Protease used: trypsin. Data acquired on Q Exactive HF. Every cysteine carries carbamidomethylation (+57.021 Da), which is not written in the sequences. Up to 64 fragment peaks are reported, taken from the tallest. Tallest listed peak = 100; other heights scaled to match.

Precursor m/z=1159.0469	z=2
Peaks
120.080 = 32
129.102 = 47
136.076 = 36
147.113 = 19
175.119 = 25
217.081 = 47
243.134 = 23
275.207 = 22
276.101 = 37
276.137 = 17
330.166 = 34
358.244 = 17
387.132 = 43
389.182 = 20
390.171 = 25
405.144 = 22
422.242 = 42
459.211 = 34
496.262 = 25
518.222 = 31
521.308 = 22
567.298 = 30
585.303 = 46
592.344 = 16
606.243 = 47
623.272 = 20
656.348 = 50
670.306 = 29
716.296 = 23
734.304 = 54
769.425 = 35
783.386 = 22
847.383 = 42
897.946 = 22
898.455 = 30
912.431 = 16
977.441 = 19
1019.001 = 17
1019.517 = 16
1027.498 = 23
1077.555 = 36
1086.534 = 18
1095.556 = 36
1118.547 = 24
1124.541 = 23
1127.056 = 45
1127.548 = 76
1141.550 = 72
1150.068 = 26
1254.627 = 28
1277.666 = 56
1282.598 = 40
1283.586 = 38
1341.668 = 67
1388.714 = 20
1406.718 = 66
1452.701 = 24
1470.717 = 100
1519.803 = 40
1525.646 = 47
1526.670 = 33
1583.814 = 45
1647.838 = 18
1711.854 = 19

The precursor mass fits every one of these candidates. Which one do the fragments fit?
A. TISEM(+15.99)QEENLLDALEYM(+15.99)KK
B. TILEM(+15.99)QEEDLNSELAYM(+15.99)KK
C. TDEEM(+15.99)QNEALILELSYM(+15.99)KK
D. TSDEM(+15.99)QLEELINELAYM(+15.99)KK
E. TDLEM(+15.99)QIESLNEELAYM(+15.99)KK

E. b and y ions that find a matching peak: 5 for A, 7 for B, 5 for C, 7 for D and 20 for E.

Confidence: very likely, 90%
Assigned peaks: 147.113 y1, 275.207 y2, 422.242 y3, 585.303 y4, 656.348 y5, 769.425 y6, 898.455 y7, 1027.498 y8, 1141.550 y9, 1254.627 y10, 1341.668 y11, 1470.717 y12, 1583.814 y13, 1711.854 y14, 217.081 b2, 330.166 b3, 459.211 b4, 606.243 b5, 734.304 b6, 847.383 b7, 129.102 y1-18, 358.244 y3-64, 521.308 y4-64, 567.298 y4-18, 592.344 y5-64, 1077.555 y9-64, 1124.541 y9-17, 1277.666 y11-64, 1406.718 y12-64, 1452.701 y12-18, 1519.803 y13-64, 783.386 y13-18^2, 670.306 b6-64, 716.296 b6-18, 912.431 b8-64, 1127.056 parent-64^2, 243.134 internal-LE, 276.101 internal-M(+15.99)Q, 276.137 internal-M(+15.99)K, 387.132 internal-EM(+15.99)Q-18, 389.182 internal-M(+15.99)QI, 390.171 internal-LEM(+15.99), 405.144 internal-EM(+15.99)Q, 136.076 imm. Y, 1127.548 parent-64^2 isotope